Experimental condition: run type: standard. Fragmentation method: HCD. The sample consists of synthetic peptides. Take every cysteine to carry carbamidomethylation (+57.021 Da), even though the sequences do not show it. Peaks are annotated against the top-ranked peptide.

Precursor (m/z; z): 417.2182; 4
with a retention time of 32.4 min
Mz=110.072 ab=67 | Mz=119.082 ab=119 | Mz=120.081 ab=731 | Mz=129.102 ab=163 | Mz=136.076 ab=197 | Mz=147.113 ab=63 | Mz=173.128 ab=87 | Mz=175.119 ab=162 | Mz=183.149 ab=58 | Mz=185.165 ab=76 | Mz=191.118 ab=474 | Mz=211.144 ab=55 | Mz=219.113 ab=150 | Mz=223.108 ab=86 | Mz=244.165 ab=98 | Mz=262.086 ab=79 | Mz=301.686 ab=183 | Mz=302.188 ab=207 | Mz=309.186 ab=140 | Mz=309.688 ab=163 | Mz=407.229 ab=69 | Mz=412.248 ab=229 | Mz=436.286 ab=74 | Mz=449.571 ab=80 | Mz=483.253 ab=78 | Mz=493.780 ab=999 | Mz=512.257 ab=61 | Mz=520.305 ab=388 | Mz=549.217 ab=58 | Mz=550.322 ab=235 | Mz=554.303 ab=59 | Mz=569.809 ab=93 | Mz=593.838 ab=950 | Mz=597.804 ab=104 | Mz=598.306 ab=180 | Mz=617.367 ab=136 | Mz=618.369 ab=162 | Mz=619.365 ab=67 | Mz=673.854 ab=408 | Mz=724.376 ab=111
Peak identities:
y1 +R: 175.12
y4 +IHE: 554.30
y6 2+ +IR: 412.25
y7 2+ +Y: 493.78
y8 2+ +I: 550.32
y9 2+ +S: 593.84
y10 2+ +C: 673.85
y10 3+: 449.57
y11 2+ +T: 724.38
y11 3+: 483.25
b2 +AF: 219.11
b5-H2O: 549.22
a2: 191.12
int TC: 262.09
immonium H: 110.07
immonium F: 120.08
immonium Y: 136.08
Likeliest peptide: AFTCSIYIRIHER [secure]
Modified residues: only the fixed ones
Chemical formula: C74H116N22O20S
Matched intensity: 64%
Observed mass: 1664.844 Da
Order not shown by the fragments: A1-F2, I8-R9, I10-E12